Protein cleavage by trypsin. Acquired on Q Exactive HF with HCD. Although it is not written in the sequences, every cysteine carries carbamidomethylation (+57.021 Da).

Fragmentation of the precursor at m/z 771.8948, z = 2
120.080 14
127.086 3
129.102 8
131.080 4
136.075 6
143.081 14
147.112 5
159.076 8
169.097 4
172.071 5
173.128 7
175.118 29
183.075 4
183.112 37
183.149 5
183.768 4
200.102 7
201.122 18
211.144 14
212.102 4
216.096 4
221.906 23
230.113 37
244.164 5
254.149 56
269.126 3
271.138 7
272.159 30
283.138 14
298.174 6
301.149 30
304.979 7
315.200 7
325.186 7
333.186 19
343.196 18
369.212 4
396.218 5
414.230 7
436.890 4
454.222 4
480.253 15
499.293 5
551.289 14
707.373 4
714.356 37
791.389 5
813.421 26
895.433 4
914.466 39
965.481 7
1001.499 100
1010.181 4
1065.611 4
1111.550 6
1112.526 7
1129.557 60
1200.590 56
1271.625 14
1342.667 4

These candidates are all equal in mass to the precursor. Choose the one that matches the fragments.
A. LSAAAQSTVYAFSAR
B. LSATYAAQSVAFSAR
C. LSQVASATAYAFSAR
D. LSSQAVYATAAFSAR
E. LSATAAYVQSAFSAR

A = LSAAAQSTVYAFSAR.

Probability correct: 0.99
Interpreted peaks: [(120.080, "immonium F"), (131.080, "int SA-CO"), (136.075, "immonium Y"), (143.081, "int AA"), (159.076, "int SA"), (173.128, "a_2"), (175.118, "y_1"), (183.112, "b_2-H2O"), (200.102, "int AQ"), (201.122, "b_2"), (212.102, "int SAA-H2O"), (216.096, "int QS"), (230.113, "int SAA"), (244.164, "a_3"), (254.149, "b_3-H2O"), (271.138, "int AAQ"), (272.159, "b_3"), (301.149, "int SAAA"), (315.200, "a_4"), (325.186, "b_4-H2O"), (333.186, "y_3"), (343.196, "b_4"), (396.218, "b_5-H2O"), (414.230, "b_5"), (480.253, "y_4"), (551.289, "y_5"), (714.356, "y_6"), (813.421, "y_7"), (914.466, "y_8"), (1001.499, "y_9"), (1111.550, "y_10-H2O"), (1112.526, "y_10-NH3"), (1129.557, "y_10"), (1200.590, "y_11"), (1271.625, "y_12"), (1342.667, "y_13")]